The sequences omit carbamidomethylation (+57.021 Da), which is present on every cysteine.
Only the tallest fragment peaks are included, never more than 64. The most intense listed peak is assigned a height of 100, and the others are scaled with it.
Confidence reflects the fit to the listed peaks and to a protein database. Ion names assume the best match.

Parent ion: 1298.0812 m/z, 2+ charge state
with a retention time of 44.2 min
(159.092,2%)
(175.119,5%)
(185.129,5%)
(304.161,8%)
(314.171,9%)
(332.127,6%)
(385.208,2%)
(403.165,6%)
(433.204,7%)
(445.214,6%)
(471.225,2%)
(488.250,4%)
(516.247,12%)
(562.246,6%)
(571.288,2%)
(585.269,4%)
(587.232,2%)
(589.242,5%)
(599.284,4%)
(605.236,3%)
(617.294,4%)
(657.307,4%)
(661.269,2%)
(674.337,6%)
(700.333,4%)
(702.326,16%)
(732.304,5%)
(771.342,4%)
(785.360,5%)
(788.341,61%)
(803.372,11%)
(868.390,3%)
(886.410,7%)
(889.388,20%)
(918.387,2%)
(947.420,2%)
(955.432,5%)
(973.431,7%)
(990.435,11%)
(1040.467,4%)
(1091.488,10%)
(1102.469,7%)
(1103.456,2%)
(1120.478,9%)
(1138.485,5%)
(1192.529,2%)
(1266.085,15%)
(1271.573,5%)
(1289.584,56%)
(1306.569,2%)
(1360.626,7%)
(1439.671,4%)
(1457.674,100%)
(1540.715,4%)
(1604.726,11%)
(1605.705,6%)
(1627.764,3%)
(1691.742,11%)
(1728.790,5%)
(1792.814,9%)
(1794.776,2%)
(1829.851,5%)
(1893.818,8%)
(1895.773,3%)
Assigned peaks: 175.119 -> y1 +R, 304.161 -> y2 +E, 433.204 -> y3 +E, 562.246 -> y4 +E, 788.341 -> y6 +PE, 889.388 -> y7 +T, 990.435 -> y8 +T, 1091.488 -> y9 +T, 1192.529 -> y10 +T, 1289.584 -> y11 +P, 1360.626 -> y12 +A, 1457.674 -> y13 +P, 1604.726 -> y14 +M(ox), 1691.742 -> y15 +S, 1893.818 -> y17 +TT, 947.420 -> y17 2+, 1040.467 -> y18 2+ +W, 185.129 -> b2 +LA, 314.171 -> b3 +E, 445.214 -> b4 +M, 516.247 -> b5 +A, 702.326 -> b6 +W, 803.372 -> b7 +T, 1138.485 -> b10 +TSM(ox), 1306.569 -> b12 +PA, 1271.573 -> y11-H2O, 1439.671 -> y13-H2O, 1540.715 -> y14-CH4SO, 1728.790 -> y16-CH4SO, 785.360 -> b7-H2O, 886.410 -> b8-H2O, 1120.478 -> b10-H2O, 488.250 -> a5, 1266.085 -> precursor-CH4SO 2+, 332.127 -> internal-AEM, 403.165 -> internal-AEMA, 159.092 -> Imm-W
Best candidate: LAEMAWTTSM(ox)PAPTTTTPEEEER 99%
Elemental formula: C109H171N27O42S2
Calculated monoisotopic mass: 2594.1516 Da
Explained intensity: 81%
Protein match: Soluble scavenger receptor cysteine-rich domain-containing protein SSC5D (SSC5D, A1L4H1)
Residues: 1545-1567
Protein's organism: Homo sapiens
Measured neutral mass: 2594.148 Da

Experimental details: Sample source (organism): Homo sapiens. Digestion enzyme: trypsin. For these spectra the fragmentation method was HCD.